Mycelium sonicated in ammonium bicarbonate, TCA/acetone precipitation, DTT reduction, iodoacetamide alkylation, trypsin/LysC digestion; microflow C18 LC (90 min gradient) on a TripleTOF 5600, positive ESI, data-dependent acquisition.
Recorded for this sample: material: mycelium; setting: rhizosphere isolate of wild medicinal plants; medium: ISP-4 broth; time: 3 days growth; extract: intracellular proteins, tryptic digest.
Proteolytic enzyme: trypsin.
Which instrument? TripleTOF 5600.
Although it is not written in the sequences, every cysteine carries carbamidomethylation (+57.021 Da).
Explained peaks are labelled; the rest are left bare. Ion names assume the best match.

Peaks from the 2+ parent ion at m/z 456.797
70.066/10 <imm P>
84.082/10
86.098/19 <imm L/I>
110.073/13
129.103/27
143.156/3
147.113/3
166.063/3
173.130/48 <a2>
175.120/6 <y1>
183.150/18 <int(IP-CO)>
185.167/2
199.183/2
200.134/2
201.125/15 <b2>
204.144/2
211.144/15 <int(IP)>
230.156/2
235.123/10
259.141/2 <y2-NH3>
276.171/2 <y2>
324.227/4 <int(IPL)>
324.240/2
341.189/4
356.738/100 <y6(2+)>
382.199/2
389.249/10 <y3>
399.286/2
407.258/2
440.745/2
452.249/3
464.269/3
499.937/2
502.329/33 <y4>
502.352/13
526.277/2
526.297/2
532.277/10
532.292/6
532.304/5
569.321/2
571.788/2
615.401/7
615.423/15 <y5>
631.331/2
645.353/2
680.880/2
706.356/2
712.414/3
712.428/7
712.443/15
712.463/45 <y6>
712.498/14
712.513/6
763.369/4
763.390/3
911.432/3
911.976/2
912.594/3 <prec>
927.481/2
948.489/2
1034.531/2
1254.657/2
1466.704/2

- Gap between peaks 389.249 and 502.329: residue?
  For a gap of 113.080, the match is leucine or isoleucine (L/I), with residue mass 113.084.

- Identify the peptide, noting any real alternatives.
  SIPLLLTR - 99%

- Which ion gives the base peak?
  It is y6(2+) at m/z 356.738: the last 6 residues (PLLLTR), charge 2+.

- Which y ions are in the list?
  y1, y2, y3, y4, y5 and y6.

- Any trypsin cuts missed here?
  None were missed.

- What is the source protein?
  Bifunctional protein FolD (folD, A0ABN8UYI6), residues 173 to 180.